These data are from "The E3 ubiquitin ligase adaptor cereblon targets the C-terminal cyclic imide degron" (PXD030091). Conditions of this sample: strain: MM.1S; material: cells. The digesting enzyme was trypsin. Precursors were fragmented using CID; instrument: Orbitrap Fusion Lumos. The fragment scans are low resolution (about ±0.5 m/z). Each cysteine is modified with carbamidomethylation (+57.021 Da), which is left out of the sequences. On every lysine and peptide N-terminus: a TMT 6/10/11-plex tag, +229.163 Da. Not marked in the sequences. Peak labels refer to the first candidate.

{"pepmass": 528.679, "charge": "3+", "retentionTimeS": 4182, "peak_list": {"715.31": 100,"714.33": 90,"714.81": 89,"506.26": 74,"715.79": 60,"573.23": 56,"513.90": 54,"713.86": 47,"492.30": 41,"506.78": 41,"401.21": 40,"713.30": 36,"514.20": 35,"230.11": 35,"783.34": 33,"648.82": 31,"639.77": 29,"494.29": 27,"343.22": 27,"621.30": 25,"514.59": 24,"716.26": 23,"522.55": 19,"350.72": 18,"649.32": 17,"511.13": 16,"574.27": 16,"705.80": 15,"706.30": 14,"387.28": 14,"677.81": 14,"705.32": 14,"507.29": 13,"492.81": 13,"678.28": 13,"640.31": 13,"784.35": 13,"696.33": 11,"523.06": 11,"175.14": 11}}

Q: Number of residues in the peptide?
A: 10 residues in total.

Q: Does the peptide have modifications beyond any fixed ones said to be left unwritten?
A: No modifications to list.

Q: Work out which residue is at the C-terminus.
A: R = arginine.

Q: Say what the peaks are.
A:
175.14 y1
573.23 y5
783.34 y7
621.30 y9++
343.22 b1
350.72 b2++
401.21 b3++
506.26 b5++
648.82 b8++
705.80 b9++
696.33 b9-H2O++
574.27 y5 iso1
784.35 y7 iso1

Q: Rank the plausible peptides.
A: IKTPIPTSLR
Estimated probability: 99%
Next best: none close

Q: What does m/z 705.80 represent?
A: Peak m/z 705.80 -> b9++: the first 9 residues (IKTPIPTSL), charge 2+.